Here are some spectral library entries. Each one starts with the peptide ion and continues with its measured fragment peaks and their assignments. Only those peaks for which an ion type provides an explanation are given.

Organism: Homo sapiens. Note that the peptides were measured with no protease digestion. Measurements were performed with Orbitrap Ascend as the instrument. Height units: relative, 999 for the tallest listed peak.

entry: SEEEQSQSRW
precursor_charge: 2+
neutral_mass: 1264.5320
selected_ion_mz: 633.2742
peak_mz: [189.087, 217.082, 241.082, 259.093, 346.125, 361.199, 448.231, 576.291, 663.320, 791.380, 920.422, 1031.455, 1049.468, 1061.449]
ab: [623, 488, 192, 143, 197, 148, 488, 181, 705, 821, 767, 142, 999, 176]
annotation: ["a2", "b2", "internal EE-H2O", "internal EE", "b3", "y2", "y3", "y4", "y5", "y6", "y7", "y8-H2O", "y8", "b9"]
Posterior probability: 99%

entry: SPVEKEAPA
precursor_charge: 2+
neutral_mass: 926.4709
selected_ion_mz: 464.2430
peak_mz: [157.097, 185.092, 187.108, 240.135, 258.145, 458.226, 515.283, 644.326, 654.345, 741.378, 743.397, 840.447]
ab: [454, 184, 942, 108, 121, 101, 140, 430, 150, 519, 420, 999]
annotation: ["a2", "b2", "y2", "y3-H2O", "y3", "internal EKEA", "y5", "y6", "internal PVEKEA", "b7", "y7", "y8"]
Posterior probability: 99%

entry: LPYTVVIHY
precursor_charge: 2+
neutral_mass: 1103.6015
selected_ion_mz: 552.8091
peak_mz: [110.071, 136.076, 183.150, 233.129, 261.123, 319.141, 432.227, 487.261, 531.296, 630.360, 731.409, 894.472, 991.524]
ab: [203, 124, 155, 124, 85, 344, 133, 119, 93, 102, 218, 320, 999]
annotation: ["immonium H", "immonium Y", "a2", "internal PY-CO", "internal PY", "y2", "y3", "y8-H2O 2+", "y4", "y5", "y6", "y7", "y8"]
Posterior probability: 99%

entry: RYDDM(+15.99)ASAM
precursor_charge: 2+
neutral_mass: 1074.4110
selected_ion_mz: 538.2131
peak_mz: [136.076, 150.059, 221.095, 550.227, 697.261, 768.301, 837.318, 855.332, 862.366, 898.372, 926.367]
ab: [703, 444, 206, 504, 756, 337, 999, 330, 146, 195, 604]
annotation: ["immonium Y", "y1", "y2", "b4", "b5", "b6", "b7-H2O", "b7", "b8-CH4SO", "a8", "b8"]
Posterior probability: 99%